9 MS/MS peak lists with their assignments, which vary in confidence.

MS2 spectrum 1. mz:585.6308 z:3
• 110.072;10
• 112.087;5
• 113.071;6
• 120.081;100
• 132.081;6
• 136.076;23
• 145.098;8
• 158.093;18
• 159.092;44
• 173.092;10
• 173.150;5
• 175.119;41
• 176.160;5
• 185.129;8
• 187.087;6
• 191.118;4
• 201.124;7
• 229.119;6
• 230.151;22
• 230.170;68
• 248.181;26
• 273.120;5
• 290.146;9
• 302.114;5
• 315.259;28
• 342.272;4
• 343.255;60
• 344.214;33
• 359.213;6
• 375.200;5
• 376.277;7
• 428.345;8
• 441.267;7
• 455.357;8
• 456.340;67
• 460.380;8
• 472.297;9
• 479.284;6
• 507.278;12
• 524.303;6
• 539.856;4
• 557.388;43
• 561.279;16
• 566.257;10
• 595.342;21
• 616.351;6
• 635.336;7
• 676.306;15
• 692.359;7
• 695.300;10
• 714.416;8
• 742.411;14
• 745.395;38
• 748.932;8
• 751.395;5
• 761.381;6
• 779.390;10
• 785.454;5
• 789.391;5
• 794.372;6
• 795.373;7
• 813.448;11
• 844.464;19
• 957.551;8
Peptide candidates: {"(+229.16)-NPPGFAFVEFEDR isolated at M+1": "99%"}
Matched intensity: 37%
Measured neutral mass: 1753.871 Da (M+1 peak)
Marked peaks:
y1	175.12
y2	290.15
y4	566.26
y5	695.30
y6	794.37
b1	344.21
b2	441.27
b4	595.34
b5	742.41
b6	813.45
y1-NH3	158.09
y2-NH3	273.12
a5	714.42
a6	785.45
R-NH3 immonium	112.09
F immonium	120.08
tag ion	230.17
y6 isotope	795.37

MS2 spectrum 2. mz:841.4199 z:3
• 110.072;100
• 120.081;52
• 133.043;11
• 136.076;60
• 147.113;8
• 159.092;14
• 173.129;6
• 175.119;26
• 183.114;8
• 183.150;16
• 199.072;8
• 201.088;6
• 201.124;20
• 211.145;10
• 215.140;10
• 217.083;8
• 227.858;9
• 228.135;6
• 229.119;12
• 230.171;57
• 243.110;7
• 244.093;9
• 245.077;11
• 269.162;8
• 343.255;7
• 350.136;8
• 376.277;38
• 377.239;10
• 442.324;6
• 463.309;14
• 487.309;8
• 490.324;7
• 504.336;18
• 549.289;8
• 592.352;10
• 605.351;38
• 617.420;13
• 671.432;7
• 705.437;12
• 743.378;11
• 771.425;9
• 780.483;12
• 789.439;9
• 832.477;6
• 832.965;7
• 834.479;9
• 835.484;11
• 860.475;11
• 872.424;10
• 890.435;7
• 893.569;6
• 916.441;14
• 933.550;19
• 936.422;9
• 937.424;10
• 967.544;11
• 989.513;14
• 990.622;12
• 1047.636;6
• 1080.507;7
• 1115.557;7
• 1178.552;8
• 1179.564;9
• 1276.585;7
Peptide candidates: {"(+229.16)-DM(+15.99)SIDELEC(+57.02)HLVELESK(+229.16) isolated at M+1": "90%"}
Matched intensity: 36%
Measured neutral mass: 2521.238 Da (M+1 peak)
Marked peaks:
y1	376.28
y2	463.31
y3	592.35
y4	705.44
y5	834.48
y6	933.55
b6	936.42
b8	1178.55
b5-CH4SO	743.38
b6-CH4SO	872.42
H immonium	110.07
C(cam) immonium	133.04
tag ion	230.17
y5 isotope	835.48
b6 isotope	937.42
b8 isotope	1179.56

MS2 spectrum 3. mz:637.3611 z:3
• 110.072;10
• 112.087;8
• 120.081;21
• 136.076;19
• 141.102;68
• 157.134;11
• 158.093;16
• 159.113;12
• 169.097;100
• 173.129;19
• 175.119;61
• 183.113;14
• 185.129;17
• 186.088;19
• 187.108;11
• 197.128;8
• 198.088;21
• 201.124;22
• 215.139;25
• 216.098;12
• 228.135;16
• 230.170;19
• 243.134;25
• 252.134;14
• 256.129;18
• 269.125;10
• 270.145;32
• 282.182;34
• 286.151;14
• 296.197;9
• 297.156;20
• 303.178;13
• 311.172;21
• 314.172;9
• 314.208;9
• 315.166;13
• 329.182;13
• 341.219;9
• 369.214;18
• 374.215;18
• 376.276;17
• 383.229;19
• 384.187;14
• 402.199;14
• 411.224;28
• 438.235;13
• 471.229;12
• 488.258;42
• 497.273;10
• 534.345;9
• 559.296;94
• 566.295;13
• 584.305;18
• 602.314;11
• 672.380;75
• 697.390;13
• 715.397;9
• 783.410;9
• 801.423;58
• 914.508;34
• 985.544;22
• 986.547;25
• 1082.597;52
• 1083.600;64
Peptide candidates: {"ISSVQSIIPALELANAQR": "99%"}
Matched intensity: 86%
Protein's organism: Drosophila melanogaster
Measured neutral mass: 1909.061 Da
Marked peaks:
y1	175.12
y2	303.18
y3	374.22
y4	488.26
y5	559.30
y6	672.38
y7	801.42
y8	914.51
y9	985.54
y10	1082.60
b2	201.12
b6	602.31
b7	715.40
y1-NH3	158.09
y2-NH3	286.15
y4-NH3	471.23
y7-H2O	783.41
b2-H2O	183.11
b3-H2O	270.15
b4-H2O	369.21
b5-H2O	497.27
b6-H2O	584.31
b7-H2O	697.39
a2	173.13
PA-CO internal	141.10
AL-CO internal	157.13
SV-CO internal	159.11
PA internal	169.10
AL internal	185.13
AN internal	186.09
SV internal	187.11
QS-H2O internal	198.09
LE-CO internal	215.14
QS internal	216.10
VQ internal	228.14
LE internal	243.13
IPA internal	282.18
SII-H2O internal	296.20
SVQ-H2O internal	297.16
QSI-H2O internal	311.17
ALE internal	314.17
SII internal	314.21
SVQ internal	315.17
QSI internal	329.18
SSVQ internal	402.20
PALE internal	411.22
R-NH3 immonium	112.09
y9 isotope	986.55
y10 isotope	1083.60

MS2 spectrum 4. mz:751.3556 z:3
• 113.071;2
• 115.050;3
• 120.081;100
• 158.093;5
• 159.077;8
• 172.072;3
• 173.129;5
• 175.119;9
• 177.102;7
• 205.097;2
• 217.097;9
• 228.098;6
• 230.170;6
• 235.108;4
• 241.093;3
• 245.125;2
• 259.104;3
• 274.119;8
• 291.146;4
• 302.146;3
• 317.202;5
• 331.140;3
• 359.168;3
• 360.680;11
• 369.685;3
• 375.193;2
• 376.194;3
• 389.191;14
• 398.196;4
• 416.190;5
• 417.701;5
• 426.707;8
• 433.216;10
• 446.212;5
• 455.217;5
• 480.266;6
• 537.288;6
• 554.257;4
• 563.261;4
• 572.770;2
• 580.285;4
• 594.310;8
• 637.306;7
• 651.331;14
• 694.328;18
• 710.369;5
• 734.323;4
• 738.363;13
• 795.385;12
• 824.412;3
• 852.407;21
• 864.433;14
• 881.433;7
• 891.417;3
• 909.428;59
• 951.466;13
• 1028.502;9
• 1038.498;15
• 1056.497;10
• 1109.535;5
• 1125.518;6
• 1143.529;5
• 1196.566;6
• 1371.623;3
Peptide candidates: {"(+229.16)-SYGGGSGGGFSASSLGGGFGGGSR": "99%"}
Matched intensity: 83%
Protein's organism: Homo sapiens
Measured neutral mass: 2251.045 Da
Marked peaks:
y1	175.12
y4	376.19
y5	433.22
y6	580.29
y7	637.31
y8	694.33
y10	864.43
y11	951.47
y12	1038.50
y13	1109.54
y14	1196.57
b1	317.20
b2	480.27
b3	537.29
b4	594.31
b5	651.33
b6	738.36
b7	795.39
b8	852.41
b9	909.43
b10	1056.50
b11	1143.53
y1-NH3	158.09
y2-NH3	245.13
y3-NH3	302.15
y4-NH3	359.17
y5-NH3	416.19
y6-NH3	563.26
y9-NH3	734.32
b9-H2O	891.42
b11-H2O	1125.52
a6	710.37
a8	824.41
a9	881.43
a10	1028.50
GG internal	115.05
SA internal	159.08
GGG internal	172.07
GF-CO internal	177.10
GF internal	205.10
FS-H2O internal	217.10
FS internal	235.11
GGGS internal	259.10
F immonium	120.08
tag ion	230.17

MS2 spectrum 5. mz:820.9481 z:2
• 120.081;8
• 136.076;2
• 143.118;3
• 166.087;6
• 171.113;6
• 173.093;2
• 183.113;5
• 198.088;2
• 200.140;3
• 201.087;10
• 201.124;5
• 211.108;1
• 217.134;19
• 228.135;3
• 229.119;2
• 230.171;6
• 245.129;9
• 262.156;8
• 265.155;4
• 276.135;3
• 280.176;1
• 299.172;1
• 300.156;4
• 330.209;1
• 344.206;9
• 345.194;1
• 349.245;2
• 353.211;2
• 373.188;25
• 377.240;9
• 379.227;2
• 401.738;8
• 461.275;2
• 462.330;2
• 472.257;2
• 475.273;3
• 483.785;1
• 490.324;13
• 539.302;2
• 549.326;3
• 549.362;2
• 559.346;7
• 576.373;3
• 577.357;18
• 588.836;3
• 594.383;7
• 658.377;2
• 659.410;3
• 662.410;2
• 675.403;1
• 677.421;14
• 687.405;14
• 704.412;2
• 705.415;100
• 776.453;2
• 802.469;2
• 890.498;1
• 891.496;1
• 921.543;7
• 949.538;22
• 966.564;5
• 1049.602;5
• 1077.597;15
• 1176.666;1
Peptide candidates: {"(+229.16)-FLSQPFQVAEVF": "99%"}
Matched intensity: 82%
Measured neutral mass: 1639.882 Da
Marked peaks:
y1	166.09
y2	265.16
b1	377.24
b2	490.32
b3	577.36
b4	705.42
b5	802.47
b6	949.54
b7	1077.60
b8	1176.67
b3-H2O	559.35
b4-H2O	687.41
a1	349.25
a2	462.33
a3	549.36
a4	677.42
a6	921.54
a7	1049.60
VA-CO internal	143.12
VA internal	171.11
AE-CO internal	173.09
LS-H2O internal	183.11
QV-CO internal	200.14
AE internal	201.09
LS internal	201.12
EV-H2O internal	211.11
PF-CO internal	217.13
QV internal	228.14
EV internal	229.12
PF internal	245.13
FQ internal	276.14
QVA internal	299.17
VAE internal	300.16
QPF internal	373.19
PFQV internal	472.26
F immonium	120.08
tag ion	230.17

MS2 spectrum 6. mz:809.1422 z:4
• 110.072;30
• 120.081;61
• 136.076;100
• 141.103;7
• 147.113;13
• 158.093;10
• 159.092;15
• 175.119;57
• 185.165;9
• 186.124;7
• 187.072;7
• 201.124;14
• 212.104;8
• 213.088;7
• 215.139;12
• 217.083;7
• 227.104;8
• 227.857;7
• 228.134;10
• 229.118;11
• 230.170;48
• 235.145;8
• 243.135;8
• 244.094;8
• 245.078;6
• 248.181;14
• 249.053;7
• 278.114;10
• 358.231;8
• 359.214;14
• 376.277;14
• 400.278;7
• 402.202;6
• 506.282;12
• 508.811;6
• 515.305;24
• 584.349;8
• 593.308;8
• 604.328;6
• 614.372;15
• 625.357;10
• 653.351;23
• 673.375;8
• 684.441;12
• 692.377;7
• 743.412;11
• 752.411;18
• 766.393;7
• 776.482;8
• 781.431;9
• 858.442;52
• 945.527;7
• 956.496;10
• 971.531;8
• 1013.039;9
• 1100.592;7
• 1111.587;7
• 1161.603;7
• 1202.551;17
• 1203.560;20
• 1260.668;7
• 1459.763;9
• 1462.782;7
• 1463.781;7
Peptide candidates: {"(+229.16)-GLDVEDLQYVINYDYPNSSENYVHR isolated at M+2": "90%"}
Matched intensity: 43%
Protein's organism: Drosophila melanogaster
Measured neutral mass: 3232.540 Da (M+2 peak)
Marked peaks:
y1	175.12
y10	1202.55
b2	400.28
b3	515.31
b4	614.37
b5	743.41
b6	858.44
b7	971.53
y1-NH3	158.09
H immonium	110.07
Y immonium	136.08
tag ion	230.17
y10 isotope	1203.56

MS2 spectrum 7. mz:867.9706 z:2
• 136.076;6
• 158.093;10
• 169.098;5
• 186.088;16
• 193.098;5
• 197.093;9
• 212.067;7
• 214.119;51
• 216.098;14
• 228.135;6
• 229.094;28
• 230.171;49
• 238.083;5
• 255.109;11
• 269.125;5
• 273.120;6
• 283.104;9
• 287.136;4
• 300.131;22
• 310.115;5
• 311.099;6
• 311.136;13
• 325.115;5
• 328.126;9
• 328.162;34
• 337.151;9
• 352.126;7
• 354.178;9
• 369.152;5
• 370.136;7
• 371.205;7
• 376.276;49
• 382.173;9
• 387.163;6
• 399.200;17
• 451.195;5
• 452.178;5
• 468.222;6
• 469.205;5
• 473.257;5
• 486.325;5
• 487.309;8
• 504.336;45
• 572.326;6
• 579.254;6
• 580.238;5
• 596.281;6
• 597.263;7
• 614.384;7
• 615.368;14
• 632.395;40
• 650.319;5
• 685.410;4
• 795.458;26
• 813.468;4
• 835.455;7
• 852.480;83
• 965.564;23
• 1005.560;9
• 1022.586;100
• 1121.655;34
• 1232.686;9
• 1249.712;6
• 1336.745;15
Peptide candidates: {"VNNASQVGLGYQQK(+229.16)": "99%"}
Matched intensity: 86%
Protein's organism: Drosophila melanogaster
Measured neutral mass: 1733.927 Da
Marked peaks:
y1	376.28
y2	504.34
y3	632.40
y4	795.46
y5	852.48
y6	965.56
y7	1022.59
y8	1121.66
y9	1249.71
y10	1336.75
b2	214.12
b3	328.16
b4	399.20
y2-H2O	486.33
y2-NH3	487.31
y3-H2O	614.38
y3-NH3	615.37
y5-NH3	835.46
y7-NH3	1005.56
y9-NH3	1232.69
b2-NH3	197.09
b3-NH3	311.14
b4-NH3	382.17
b5-H2O	468.22
b5-NH3	469.21
b6-H2O	596.28
b6-NH3	597.26
a4	371.21
NA-CO internal	158.09
NA internal	186.09
SQ internal	216.10
QV internal	228.14
NN internal	229.09
NAS-H2O internal	255.11
ASQ-H2O internal	269.13
NAS internal	273.12
ASQ internal	287.14
NNA internal	300.13
NNAS internal	387.16
Y immonium	136.08
tag ion	230.17

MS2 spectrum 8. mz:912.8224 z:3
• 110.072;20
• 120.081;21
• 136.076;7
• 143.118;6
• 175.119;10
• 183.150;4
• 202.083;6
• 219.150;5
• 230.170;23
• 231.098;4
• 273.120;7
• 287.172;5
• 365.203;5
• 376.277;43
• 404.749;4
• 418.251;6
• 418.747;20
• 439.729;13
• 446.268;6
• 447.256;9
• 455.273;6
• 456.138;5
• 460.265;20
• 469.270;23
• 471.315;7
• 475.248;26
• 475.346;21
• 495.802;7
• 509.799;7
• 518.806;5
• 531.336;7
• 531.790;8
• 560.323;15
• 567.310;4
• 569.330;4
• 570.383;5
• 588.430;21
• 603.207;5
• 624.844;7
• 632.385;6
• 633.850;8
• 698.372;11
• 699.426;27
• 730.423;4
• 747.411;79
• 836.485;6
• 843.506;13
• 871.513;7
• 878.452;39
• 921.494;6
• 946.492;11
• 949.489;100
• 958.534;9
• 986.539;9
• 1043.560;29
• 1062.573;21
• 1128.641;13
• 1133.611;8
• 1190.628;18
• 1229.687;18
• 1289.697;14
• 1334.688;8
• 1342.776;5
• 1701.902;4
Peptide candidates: {"(+229.16)-STLTDMAIASGGIVFGDD(-18.01)ADLVK(+229.16)": "45%", "(+229.16)-STLTDMAIASGGIVFGDDAD(-18.01)LVK(+229.16)": "35%"}
The peaks do not settle the modification site.
Protein's organism: Drosophila melanogaster
Measured neutral mass: 2735.445 Da
Marked peaks (first sequence):
y1	376.28
y2	475.35
y3	588.43
y6	871.51
y7	986.54
y8	1043.56
y9	1190.63
y10	1289.70
b2	418.25
b3	531.34
b4	632.39
b5	747.41
b6	878.45
b7	949.49
b8	1062.57
b9	1133.61
b12	1334.69
y17-NH3^2	921.49
SGG internal	202.08
ASGG internal	273.12
F immonium	120.08
tag ion	230.17

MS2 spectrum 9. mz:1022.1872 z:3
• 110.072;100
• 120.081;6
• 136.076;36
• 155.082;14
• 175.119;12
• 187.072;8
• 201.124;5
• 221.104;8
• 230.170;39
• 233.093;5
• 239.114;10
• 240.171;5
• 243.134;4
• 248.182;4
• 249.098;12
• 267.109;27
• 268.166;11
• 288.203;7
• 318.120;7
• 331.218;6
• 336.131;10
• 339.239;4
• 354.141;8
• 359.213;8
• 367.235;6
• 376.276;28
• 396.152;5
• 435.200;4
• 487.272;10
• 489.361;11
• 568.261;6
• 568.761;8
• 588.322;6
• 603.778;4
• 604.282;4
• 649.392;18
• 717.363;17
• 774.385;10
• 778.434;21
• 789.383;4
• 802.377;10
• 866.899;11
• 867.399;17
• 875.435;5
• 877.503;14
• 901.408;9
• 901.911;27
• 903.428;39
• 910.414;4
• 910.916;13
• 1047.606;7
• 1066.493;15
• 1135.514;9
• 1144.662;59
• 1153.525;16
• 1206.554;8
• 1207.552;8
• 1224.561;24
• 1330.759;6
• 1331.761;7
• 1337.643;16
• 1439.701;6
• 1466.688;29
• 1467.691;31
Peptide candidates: {"(+229.16)-EQTEGEYSALEHESVPGIVEC(+57.02)LK(+229.16) isolated at M+2": "99%"}
Matched intensity: 89%
Protein's organism: Drosophila melanogaster
Measured neutral mass: 3063.540 Da (M+2 peak)
Marked peaks:
y1	376.28
y2	489.36
y3	649.39
y4	778.43
y5	877.50
y7	1047.61
y8	1144.66
y10	1330.76
b1	359.21
b2	487.27
b3	588.32
b4	717.36
b5	774.39
b6	903.43
b7	1066.49
b8	1153.53
b9	1224.56
b10	1337.64
b11	1466.69
b12^2	802.38
b13^2	866.90
b14^2	910.41
b8-H2O	1135.51
b9-H2O	1206.55
b14-H2O^2	901.41
a1	331.22
a6	875.44
PG internal	155.08
EG internal	187.07
EH-CO internal	239.11
LE internal	243.13
EH-H2O internal	249.10
EH internal	267.11
PGI internal	268.17
HES-H2O internal	336.13
HES internal	354.14
VPGI internal	367.24
EHE internal	396.15
H immonium	110.07
Y immonium	136.08
tag ion	230.17
b13^2 isotope	867.40
b14-H2O^2 isotope	901.91
b14^2 isotope	910.92
b9-H2O isotope	1207.55
y10 isotope	1331.76
b11 isotope	1467.69

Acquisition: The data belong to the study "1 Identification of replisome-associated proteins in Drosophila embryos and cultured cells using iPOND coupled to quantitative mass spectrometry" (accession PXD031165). The sample under study is from Drosophila melanogaster. Recorded for this sample: extract: iPOND streptavidin pull-down of EdU-labelled nascent chromatin; multiplexed conditions: EdU pulse and thymidine chase replicates. The enzyme used for digestion was trypsin. Acquired with HCD fragmentation.